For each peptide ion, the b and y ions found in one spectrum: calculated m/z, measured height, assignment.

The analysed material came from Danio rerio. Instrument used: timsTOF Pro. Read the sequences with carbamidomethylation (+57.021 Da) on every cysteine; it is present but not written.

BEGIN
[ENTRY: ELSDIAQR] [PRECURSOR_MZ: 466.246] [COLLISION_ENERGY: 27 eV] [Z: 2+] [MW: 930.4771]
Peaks
303.178|326 [y2]
374.215|999 [y3]
487.299|685 [y4]
602.326|458 [y5]
629.314|37 [b6]
689.358|169 [y6]
802.442|215 [y7]
END

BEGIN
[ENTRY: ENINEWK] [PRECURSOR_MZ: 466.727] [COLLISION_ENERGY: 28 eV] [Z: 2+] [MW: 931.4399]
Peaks
244.093|215 [b2]
333.192|538 [y2]
357.177|277 [b3]
462.235|150 [y3]
471.220|158 [b4]
576.278|999 [y4]
689.362|154 [y5]
803.405|165 [y6]
END

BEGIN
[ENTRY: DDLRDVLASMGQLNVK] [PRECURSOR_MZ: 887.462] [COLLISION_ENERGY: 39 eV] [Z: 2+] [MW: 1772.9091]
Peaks
246.181|646 [y2]
360.224|999 [y3]
473.308|609 [y4]
500.246|707 [b4]
601.367|292 [y5]
615.273|110 [b5]
658.388|609 [y6]
714.342|463 [b6]
789.429|585 [y7]
827.426|268 [b7]
876.461|755 [y8]
898.463|231 [b8]
947.498|110 [y9]
985.495|329 [b9]
1060.582|366 [y10]
1116.535|134 [b10]
1173.557|268 [b11]
1274.677|317 [y12]
END

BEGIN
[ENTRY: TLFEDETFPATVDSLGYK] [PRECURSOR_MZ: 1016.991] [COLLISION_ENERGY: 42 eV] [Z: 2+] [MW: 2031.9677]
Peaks
310.176|483 [y2]
362.207|870 [b3]
480.282|403 [y4]
491.250|677 [b4]
567.314|532 [y5]
606.277|999 [b5]
682.341|935 [y6]
735.320|532 [b6]
781.409|145 [y7]
836.367|193 [b7]
882.457|306 [y8]
953.494|693 [y9]
983.436|596 [b8]
1050.547|870 [y10]
1197.615|419 [y11]
1298.663|806 [y12]
END

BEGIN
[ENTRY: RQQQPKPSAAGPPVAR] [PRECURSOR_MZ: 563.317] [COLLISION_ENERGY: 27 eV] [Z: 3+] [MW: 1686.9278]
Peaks
207.116|259 [b3^2]
285.167|250 [b2]
298.679|379 [y6^2]
319.672|210 [b5^2]
345.224|107 [y3]
383.720|201 [b6^2]
413.226|553 [b3]
413.233|290 [y9^2]
432.246|317 [b7^2]
442.277|303 [y4]
461.759|428 [y10^2]
475.762|241 [b8^2]
511.281|196 [b9^2]
539.330|290 [y5]
541.284|999 [b4]
546.799|317 [b10^2]
574.333|254 [y12^2]
575.310|223 [b11^2]
596.352|468 [y6]
623.836|178 [b12^2]
638.337|94 [b5]
638.362|227 [y13^2]
667.389|406 [y7]
672.363|263 [b13^2]
721.897|214 [b14^2]
738.426|170 [y8]
757.415|290 [b15^2]
766.421|112 [y15^2]
766.432|326 [b6]
825.458|187 [y9]
922.510|308 [y10]
1050.605|103 [y11]
1149.612|134 [b11]
END

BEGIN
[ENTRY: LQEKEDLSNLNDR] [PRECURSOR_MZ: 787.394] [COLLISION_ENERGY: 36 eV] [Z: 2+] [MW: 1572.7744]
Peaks
242.150|545 [b2]
290.146|681 [y2]
371.193|651 [b3]
404.189|711 [y3]
499.287|333 [b4]
517.273|545 [y4]
628.330|439 [b5]
631.316|318 [y5]
718.348|696 [y6]
743.357|166 [b6]
831.432|726 [y7]
856.441|636 [b7]
943.473|681 [b8]
946.459|999 [y8]
1057.516|424 [b9]
1075.501|318 [y9]
1332.639|878 [y11]
END

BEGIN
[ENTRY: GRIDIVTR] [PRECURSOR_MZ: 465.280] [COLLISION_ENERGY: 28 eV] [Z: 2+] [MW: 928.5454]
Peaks
214.130|380 [b2]
276.167|280 [y2]
327.214|480 [b3]
375.235|430 [y3]
442.241|929 [b4]
488.319|789 [y4]
555.325|999 [b5]
603.346|879 [y5]
654.393|659 [b6]
716.430|549 [y6]
755.441|270 [b7]
END

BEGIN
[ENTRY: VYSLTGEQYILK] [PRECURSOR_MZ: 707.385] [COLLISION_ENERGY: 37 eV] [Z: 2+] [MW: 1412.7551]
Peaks
260.197|564 [y2]
263.139|999 [b2]
350.171|705 [b3]
373.281|376 [y3]
463.255|329 [b4]
536.344|435 [y4]
564.303|752 [b5]
621.324|764 [b6]
664.403|353 [y5]
750.367|259 [b7]
793.445|317 [y6]
850.467|881 [y7]
878.425|247 [b8]
951.515|787 [y8]
1041.489|129 [b9]
1064.599|705 [y9]
1151.631|729 [y10]
1314.694|106 [y11]
END

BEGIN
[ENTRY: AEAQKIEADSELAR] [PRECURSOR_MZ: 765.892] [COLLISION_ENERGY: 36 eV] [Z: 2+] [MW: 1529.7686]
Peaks
272.124|350 [b3]
400.183|876 [b4]
528.278|350 [b5]
575.315|543 [y5]
641.362|999 [b6]
761.379|789 [y7]
770.404|579 [b7]
890.421|315 [y8]
1003.505|315 [y9]
1259.659|981 [y11]
END

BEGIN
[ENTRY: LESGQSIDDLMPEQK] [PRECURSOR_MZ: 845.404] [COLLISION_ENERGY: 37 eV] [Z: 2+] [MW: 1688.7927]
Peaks
243.134|69 [b2]
275.171|88 [y2]
330.166|52 [b3]
387.187|13 [b4]
404.214|77 [y3]
501.267|999 [y4]
515.246|71 [b5]
602.278|121 [b6]
632.307|147 [y5]
715.362|40 [b7]
745.391|47 [y6]
830.389|29 [b8]
860.418|45 [y7]
945.416|28 [b9]
975.445|100 [y8]
1058.500|45 [b10]
1088.529|47 [y9]
1175.561|30 [y10]
1189.541|12 [b11]
1303.620|15 [y11]
1360.641|12 [y12]
1447.673|10 [y13]
1543.694|12 [b14]
END